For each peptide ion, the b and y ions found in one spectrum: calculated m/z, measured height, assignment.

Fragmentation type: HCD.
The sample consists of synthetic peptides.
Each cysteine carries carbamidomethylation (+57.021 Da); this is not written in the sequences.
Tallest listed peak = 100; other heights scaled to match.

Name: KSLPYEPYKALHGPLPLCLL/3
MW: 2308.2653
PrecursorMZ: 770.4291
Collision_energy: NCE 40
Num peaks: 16
132.102 86 y1
216.134 35 b2
245.186 96 y2
329.218 100 b3
405.217 60 y3
426.271 10 b4
589.334 37 b5
615.353 34 y5
714.388 39 b12²⁺
718.377 81 b6
742.898 57 b13²⁺
791.425 14 b14²⁺
847.967 68 b15²⁺
882.512 12 y8
953.035 17 b17²⁺
1106.588 12 b9

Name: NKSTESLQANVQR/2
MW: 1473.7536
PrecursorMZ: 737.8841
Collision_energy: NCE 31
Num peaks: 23
175.119 13 y1
243.145 44 b2
303.178 9 y2
330.177 36 b3
402.246 7 y3
431.225 7 b4
516.289 12 y4
560.267 11 b5
587.326 28 y5
647.299 4 b6
680.863 25 y12²⁺
715.385 32 y6
760.384 5 b7
828.469 19 y7
888.442 5 b8
915.501 47 y8
959.479 3 b9
1044.543 29 y9
1073.522 2 b10
1145.591 53 y10
1172.591 2 b11
1232.623 100 y11
1300.649 1 b12

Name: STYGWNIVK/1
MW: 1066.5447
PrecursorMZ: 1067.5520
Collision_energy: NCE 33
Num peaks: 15
147.113 20 y1
189.087 12 b2
246.181 37 y2
352.150 10 b3
359.265 36 y3
409.172 71 b4
473.308 97 y4
595.251 51 b5
659.388 32 y5
709.294 95 b6
716.409 38 y6
822.378 100 b7
879.472 31 y7
921.446 16 b8
980.520 6 y8

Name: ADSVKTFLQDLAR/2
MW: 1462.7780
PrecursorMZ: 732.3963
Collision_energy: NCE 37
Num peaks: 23
175.119 25 y1
187.071 25 b2
246.156 6 y2
274.103 47 b3
359.240 39 y3
373.172 3 b4
474.267 9 y4
501.267 1 b5
546.314 13 y9²⁺
602.314 22 b6
602.326 22 y5
639.364 2 y11²⁺
696.878 1 y12²⁺
715.410 28 y6
749.383 2 b7
862.467 51 b8
862.478 51 y7
963.526 100 y8
1091.621 48 y9
1105.552 1 b10
1190.689 4 y10
1277.721 2 y11
1392.748 1 y12

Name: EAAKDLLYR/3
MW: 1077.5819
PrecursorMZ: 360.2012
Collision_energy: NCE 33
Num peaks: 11
175.119 43 y1
201.087 1 b2
272.124 3 b3
338.182 100 y2
340.192 1 y5²⁺
404.240 3 y6²⁺
451.266 44 y3
515.246 1 b5
564.350 9 y4
679.377 20 y5
807.472 2 y6

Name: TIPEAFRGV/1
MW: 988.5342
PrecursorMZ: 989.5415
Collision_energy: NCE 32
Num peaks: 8
215.139 8 b2
331.209 13 y3
478.277 8 y4
512.271 8 b5
549.314 100 y5
775.410 44 y7
815.441 55 b7
872.462 15 b8

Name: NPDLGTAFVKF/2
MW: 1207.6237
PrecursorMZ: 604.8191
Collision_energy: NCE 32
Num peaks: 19
166.086 19 y1
212.103 59 b2
294.181 100 y2
327.130 22 b3
393.250 22 y3
440.214 16 b4
497.235 3 b5
540.318 20 y4
547.798 28 y10²⁺
598.283 4 b6
611.355 18 y5
669.320 10 b7
712.403 13 y6
769.424 61 y7
816.389 8 b8
882.508 28 y8
915.457 3 b9
997.535 25 y9
1094.588 4 y10

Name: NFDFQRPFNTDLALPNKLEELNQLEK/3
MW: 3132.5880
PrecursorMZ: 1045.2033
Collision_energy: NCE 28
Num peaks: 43
147.113 18 y1
262.119 19 b2
276.155 16 y2
377.146 9 b3
389.239 15 y3
517.298 8 y4
524.214 4 b4
583.773 5 b9²⁺
622.348 8 y10²⁺
631.341 13 y5
634.296 5 b10²⁺
652.273 6 b5
679.370 6 y11²⁺
691.810 53 b11²⁺
727.896 100 y12²⁺
744.425 13 y6
748.352 34 b12²⁺
783.870 32 b13²⁺
808.374 23 b6
840.412 9 b14²⁺
873.468 18 y7
876.499 13 y15²⁺
905.426 3 b7
1002.510 29 y8
1052.495 7 b8
1066.550 21 b18²⁺
1115.594 29 y9
1131.071 8 b19²⁺
1163.618 9 y20²⁺
1166.538 5 b9
1195.592 8 b20²⁺
1243.689 10 y10
1267.585 5 b10
1357.732 12 y11
1382.612 33 b11
1429.727 5 b24²⁺
1436.746 6 y24²⁺
1454.785 88 y12
1494.249 3 b25²⁺
1495.696 9 b12
1566.734 28 b13
1638.906 3 y14
1679.818 53 b14

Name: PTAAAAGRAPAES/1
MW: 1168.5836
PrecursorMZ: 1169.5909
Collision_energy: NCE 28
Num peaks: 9
403.182 8 y4
412.219 6 b5
483.256 4 b6
687.342 6 y7
696.379 42 b8
758.379 4 y8
767.416 38 b9
829.416 5 y9
1064.548 100 b12